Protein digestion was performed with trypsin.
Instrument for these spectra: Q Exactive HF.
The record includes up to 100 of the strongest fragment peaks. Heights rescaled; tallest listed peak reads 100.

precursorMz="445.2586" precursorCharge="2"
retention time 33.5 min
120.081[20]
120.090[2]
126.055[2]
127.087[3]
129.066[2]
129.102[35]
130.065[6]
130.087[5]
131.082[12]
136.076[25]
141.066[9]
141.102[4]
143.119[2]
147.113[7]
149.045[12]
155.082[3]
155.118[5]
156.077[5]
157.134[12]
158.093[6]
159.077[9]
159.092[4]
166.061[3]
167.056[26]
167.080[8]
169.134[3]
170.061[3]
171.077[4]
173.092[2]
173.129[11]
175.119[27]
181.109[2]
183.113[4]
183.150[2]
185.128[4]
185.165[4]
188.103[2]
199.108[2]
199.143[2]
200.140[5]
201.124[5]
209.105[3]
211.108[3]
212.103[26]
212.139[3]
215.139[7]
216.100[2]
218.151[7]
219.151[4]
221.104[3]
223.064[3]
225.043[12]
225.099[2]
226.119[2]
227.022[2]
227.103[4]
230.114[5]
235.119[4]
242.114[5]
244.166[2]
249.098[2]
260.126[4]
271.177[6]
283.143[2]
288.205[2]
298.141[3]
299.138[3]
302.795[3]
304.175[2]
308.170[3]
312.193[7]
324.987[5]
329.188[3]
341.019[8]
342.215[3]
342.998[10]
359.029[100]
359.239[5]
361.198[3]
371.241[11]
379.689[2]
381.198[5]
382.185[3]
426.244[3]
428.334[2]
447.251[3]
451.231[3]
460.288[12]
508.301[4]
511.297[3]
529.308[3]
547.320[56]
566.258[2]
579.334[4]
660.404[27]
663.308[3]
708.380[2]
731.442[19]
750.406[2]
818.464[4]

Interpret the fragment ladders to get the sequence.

The precursor ion (m/z 445.2586, charge 2+) has a neutral mass of 888.503 Da.

y ladder, read from the C-terminal end, beginning with water plus a proton (19.018):
y1 175.119: +156.101 = R
y2 288.205: +113.086 = L/I
y3 359.239: +71.034 = A
y4 460.288: +101.049 = T
y5 547.320: +87.032 = S
y6 660.404: +113.084 = L/I
y7 731.442: +71.038 = A
MH+ minus the last y ion: 158.07 = a mass that would fit A + S, or G + T

Starting from a proton (1.007), the b series reads from the N-terminus:
b2 159.077: +158.070 = a mass that would fit A + S, or G + T
b3 230.114: +71.037 = A

Putting the steps together: <gap 158.070>ALSTALR. This is not a full sequence. Each L may be isoleucine.

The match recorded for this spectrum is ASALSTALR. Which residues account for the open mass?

AS accounts for the 158.070 gap (calc. 158.069).
Whole peptide: calculated 888.503 Da, measured 888.503.

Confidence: almost certain, 99%
Labelled peaks: 547.32 is y5, 175.12 is y1, 660.40 is y6, 212.10 is b3-H2O, 731.44 is y7, 131.08 is a2, 460.29 is y4, 159.08 is b2, 141.07 is b2-H2O, 158.09 is y1-NH3, 271.18 is y2-NH3, 230.11 is b3, 242.11 is int. STA-H2O, 359.24 is y3, 260.13 is int. STA, 529.31 is y5-H2O, 342.22 is y3-NH3, 288.21 is y2